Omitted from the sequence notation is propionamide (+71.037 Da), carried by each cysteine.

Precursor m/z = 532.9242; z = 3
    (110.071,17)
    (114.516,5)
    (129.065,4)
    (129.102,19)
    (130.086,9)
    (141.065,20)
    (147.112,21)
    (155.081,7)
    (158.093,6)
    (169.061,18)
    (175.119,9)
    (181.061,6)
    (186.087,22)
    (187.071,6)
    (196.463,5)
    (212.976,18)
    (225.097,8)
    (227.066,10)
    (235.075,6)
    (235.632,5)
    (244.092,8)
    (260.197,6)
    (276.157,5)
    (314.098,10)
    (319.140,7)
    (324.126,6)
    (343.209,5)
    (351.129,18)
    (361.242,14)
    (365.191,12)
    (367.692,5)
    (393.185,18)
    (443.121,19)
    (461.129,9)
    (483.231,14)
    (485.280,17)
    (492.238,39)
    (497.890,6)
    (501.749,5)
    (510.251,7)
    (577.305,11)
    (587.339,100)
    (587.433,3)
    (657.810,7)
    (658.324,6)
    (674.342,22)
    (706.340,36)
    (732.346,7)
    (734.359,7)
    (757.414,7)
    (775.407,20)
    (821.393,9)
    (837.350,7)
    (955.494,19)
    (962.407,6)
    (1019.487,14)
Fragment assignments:
* 175.119 = y1+ +R
* 343.209 = y3+ +PA
* 577.305 = y5+ +YA
* 775.407 = y7+ +PT
* 1019.487 = y9+ +PM(ox)
* 510.251 = y9++
* 657.810 = y12++ +SAH
* 706.340 = y13++ +P
* 186.087 = b2+ +AN
* 955.494 = y9-CH4SO+
* 674.342 = y13-CH4SO++
* 169.061 = b2-NH3+
* 158.093 = a2+
* 393.185 = internal-PSAH
* 110.071 = imm(H)
Leading candidate: ANPSAHPM(ox)PTYAPAR
Match confidence: 0.99
Theoretical neutral mass: 1595.7515 Da
Error: -0.4 ppm
Share of listed intensity explained: 32%
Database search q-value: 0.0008
Protein's organism: Bos taurus
Precursor neutral mass: 1595.751 Da
Residues the ladder does not order: A1-N2, S4-H6, P7-M8, P9-T10, Y11-A12, P13-A14

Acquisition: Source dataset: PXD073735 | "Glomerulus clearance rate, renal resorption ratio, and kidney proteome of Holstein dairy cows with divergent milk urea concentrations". Species of origin: Bos taurus. Sample conditions: strain: German Holstein; material: kidney cortex and medulla; medium: total mixed ration, 15% crude protein. The proteins were cleaved with trypsin. What were the spectra measured on? Q Exactive HF.